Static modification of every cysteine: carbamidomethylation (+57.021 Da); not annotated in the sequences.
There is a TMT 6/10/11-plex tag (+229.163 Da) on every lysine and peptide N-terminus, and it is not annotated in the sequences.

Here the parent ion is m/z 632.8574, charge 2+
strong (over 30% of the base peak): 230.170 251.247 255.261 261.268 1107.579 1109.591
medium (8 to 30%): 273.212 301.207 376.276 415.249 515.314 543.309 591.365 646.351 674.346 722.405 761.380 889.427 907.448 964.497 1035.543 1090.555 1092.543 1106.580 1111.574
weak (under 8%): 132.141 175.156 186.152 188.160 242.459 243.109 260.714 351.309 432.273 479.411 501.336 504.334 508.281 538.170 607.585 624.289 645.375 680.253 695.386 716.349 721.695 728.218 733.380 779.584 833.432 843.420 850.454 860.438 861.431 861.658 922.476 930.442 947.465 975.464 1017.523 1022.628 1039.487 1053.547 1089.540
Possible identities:
1. ANQMSQK - 99%
Molecular formula: C47[13C]8H95N13[15N]2O16S
Monoisotopic mass: 1263.7011 Da
Bond coverage: 6 of 6
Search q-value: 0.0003
Source protein: Cilia- and flagella-associated protein 45 (MGAL_10B036346, A0A8B6EZW6)
Measured neutral mass: 1263.700 Da
Ions assigned: 376.276 is y1, 504.334 is y2, 591.365 is y3, 722.405 is y4, 850.454 is y5, 964.497 is y6, 301.207 is b1, 415.249 is b2, 543.309 is b3, 674.346 is b4, 761.380 is b5, 833.432 is y5-17, 273.212 is a1, 515.314 is a3, 646.351 is a4, 733.380 is a5, 230.170 is cleaved tag

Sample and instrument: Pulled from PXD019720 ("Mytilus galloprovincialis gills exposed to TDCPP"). The sample comes from Mytilus galloprovincialis. Proteins were digested with trypsin. The instrument in this experiment was LTQ Orbitrap Elite.